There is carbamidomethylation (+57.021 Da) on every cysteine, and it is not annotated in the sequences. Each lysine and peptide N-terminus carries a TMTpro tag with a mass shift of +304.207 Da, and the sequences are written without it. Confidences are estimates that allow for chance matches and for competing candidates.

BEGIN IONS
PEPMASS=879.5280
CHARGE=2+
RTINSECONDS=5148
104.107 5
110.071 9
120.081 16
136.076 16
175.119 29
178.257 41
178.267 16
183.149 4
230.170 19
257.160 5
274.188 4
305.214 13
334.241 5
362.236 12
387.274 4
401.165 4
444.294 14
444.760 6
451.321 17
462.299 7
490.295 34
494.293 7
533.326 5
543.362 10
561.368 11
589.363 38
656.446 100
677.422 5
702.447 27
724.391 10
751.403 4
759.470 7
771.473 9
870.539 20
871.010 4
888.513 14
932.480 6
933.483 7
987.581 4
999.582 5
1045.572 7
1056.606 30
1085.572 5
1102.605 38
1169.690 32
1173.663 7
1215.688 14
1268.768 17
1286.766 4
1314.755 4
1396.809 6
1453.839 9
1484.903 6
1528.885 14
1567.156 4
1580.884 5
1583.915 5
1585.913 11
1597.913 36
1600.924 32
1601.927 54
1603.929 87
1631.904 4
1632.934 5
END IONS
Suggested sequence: GQVLGEVDLVGIVR
ID confidence: 99%
Chemical formula: C72[13C]7H137N19[15N]2O23
Mass error: +2.4 ppm
Share of listed intensity explained: 53%
Source protein: Surfeit locus protein 1 (Surf1, P09925)
Protein positions: 201-214
Precursor neutral mass: 1757.041 Da
Ion assignments: {"y1": 175.12, "y2": 274.19, "y3": 387.27, "y4": 444.29, "y5": 543.36, "y6": 656.45, "y7": 771.47, "y8": 870.54, "y9": 999.58, "y10": 1056.61, "y11": 1169.69, "y12": 1268.77, "y13": 1396.81, "b1": 362.24, "b2": 490.30, "b3": 589.36, "b4": 702.45, "b5": 759.47, "b6": 888.51, "b7": 987.58, "b8": 1102.61, "b9": 1215.69, "b10": 1314.76, "y2-NH3": 257.16, "b8-NH3": 1085.57, "a1": 334.24, "a2": 462.30, "a3": 561.37, "a10": 1286.77, "precursor-NH3^2+": 871.01, "int GEVD": 401.17, "cleaved tag": 305.21}

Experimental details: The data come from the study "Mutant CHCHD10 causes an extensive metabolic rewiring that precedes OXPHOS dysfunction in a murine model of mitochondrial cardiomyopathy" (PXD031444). The sample was obtained from Mus musculus. Experimental condition: material: heart. Cleaved with trypsin. Instrument: Orbitrap Fusion Lumos (fragmentation by HCD).